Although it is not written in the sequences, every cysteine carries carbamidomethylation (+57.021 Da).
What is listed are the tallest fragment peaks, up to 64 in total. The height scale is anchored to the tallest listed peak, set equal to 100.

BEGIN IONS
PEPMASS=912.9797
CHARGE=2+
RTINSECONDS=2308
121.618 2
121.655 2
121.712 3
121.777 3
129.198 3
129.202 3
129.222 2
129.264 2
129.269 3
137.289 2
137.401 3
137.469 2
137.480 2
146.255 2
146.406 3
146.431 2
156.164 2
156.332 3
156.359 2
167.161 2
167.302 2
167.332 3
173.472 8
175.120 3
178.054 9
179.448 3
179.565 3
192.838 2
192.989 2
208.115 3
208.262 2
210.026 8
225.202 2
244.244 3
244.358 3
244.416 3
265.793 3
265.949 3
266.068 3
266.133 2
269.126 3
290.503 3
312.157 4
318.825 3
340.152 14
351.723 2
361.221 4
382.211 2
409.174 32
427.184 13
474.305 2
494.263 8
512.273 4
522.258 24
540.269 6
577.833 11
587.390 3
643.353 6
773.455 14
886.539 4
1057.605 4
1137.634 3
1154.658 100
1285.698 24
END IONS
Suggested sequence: (-17.03)-QEVSIMPGNIGELLSVR - near certain
Elemental formula: C79H133N21O26S | Intensity explained: 67% | Backbone bonds with an ion: 11 of 16 | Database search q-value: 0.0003 | From protein: Hypothetical (Diheme) protein (KsCSTR_07890, Q1PZE6) | Position in protein: 287-303 | Species: Kuenenia stuttgartiensis | Precursor neutral mass: 1823.945 Da
Interpreted peaks:
| m/z | ion |
|---|---|
| 175.120 | y1 |
| 361.221 | y3 |
| 474.305 | y4 |
| 587.390 | y5 |
| 773.455 | y7 |
| 886.539 | y8 |
| 1057.605 | y10 |
| 1154.658 | y11 |
| 577.833 | y11++ |
| 1285.698 | y12 |
| 643.353 | y12++ |
| 340.152 | b3 |
| 427.184 | b4 |
| 540.269 | b5 |
| 1137.634 | y11-NH3 |
| 409.174 | b4-H2O |
| 522.258 | b5-H2O |
| 312.157 | a3 |
| 512.273 | a5 |
| 269.126 | internal-PGN |
| 382.211 | internal-PGNI |

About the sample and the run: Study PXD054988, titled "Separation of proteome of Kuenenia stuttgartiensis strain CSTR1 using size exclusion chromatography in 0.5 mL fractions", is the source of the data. Sample species: Candidatus Kuenenia stuttgartensis. Sample details: run type: fraction series; strain: CSTR1; material: cell extract; extract: size exclusion fraction F3 (0.5 mL); fraction: F3. Peptides were produced with trypsin as the protease. Acquisition: HCD on Orbitrap Fusion.